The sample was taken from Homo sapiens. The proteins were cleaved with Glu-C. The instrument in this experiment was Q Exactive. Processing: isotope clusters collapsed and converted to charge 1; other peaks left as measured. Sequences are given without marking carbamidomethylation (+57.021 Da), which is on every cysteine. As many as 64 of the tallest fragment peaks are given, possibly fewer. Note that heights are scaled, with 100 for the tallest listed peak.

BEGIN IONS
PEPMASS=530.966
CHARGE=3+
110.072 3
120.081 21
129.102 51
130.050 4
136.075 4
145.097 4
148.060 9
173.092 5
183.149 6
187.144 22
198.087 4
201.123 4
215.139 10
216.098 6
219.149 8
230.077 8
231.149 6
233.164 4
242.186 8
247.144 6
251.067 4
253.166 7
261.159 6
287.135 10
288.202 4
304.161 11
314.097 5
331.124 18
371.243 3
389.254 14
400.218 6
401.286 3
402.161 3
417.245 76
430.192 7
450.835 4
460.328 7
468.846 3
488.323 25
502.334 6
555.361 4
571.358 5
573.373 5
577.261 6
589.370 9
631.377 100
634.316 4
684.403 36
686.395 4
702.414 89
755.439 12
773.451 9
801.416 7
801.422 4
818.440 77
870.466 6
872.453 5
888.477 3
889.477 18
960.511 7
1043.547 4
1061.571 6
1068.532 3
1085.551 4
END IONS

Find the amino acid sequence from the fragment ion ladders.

The precursor m/z of 530.966 at charge 3+ translates to a neutral mass of 1589.876 Da.

y series, read from the C-terminus, beginning at water plus a proton (19.018):
y1 148.060: +129.042 = E
y2 304.161: +156.101 = R
y3 417.245: +113.084 = L/I
y5 631.377: +214.132 = a gap that fits L/I + T (order open)
y6 702.414: +71.037 = A
y7 773.451: +71.037 = A
y8 888.477: +115.026 = D
Remaining mass between the last y ion and MH+: 702.41 = unidentified residues

b series, read from the N-terminus, beginning at a proton (1.007):
b2 242.186: +241.179 = a gap that fits K + L/I (order open)
b3 389.254: +147.068 = F
b4 488.323: +99.069 = V
b5 589.370: +101.047 = T
b7 818.440: +229.070 = a gap that fits D + N (order open)
b8 889.477: +71.037 = A
b9 960.511: +71.034 = A
b10 1061.571: +101.060 = T

Across the two ladders, b 589.370 to the complement of y 888.477: 114.04 = N
Across the two ladders, b 1061.571 to the complement of y 417.245: 113.07 = L/I

The steps fix [gap 241.179]FVTNDAATLLRE, where a mass stands for residues that they leave open. L is written for L/I.

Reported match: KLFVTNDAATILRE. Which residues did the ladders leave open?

241.179 = KL (calculated 241.179)
The whole peptide comes to 1589.878 Da, against 1589.876 measured.

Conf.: very strong
Annotated peaks:
148.060 y1
304.161 y2
417.245 y3
631.377 y5
702.414 y6
773.451 y7
888.477 y8
242.186 b2
389.254 b3
488.323 b4
589.370 b5
818.440 b7
889.477 b8
960.511 b9
1061.571 b10
130.050 y1-H2O
287.135 y2-NH3
400.218 y3-NH3
684.403 y6-H2O
755.439 y7-H2O
870.466 y8-H2O
1085.551 y10-H2O
371.243 b3-H2O
571.358 b5-H2O
801.416 b7-NH3
872.453 b8-NH3
1043.547 b10-H2O
460.328 a4
145.097 int. AT-CO
173.092 int. AT
187.144 int. TI-CO
198.087 int. TN-H2O
201.123 int. VT
215.139 int. TI
216.098 int. TN
219.149 int. FV-CO
230.077 int. ND
233.164 int. LF-CO
247.144 int. FV
261.159 int. LF
331.124 int. TND
402.161 int. TNDA
430.192 int. VTND
120.081 immonium F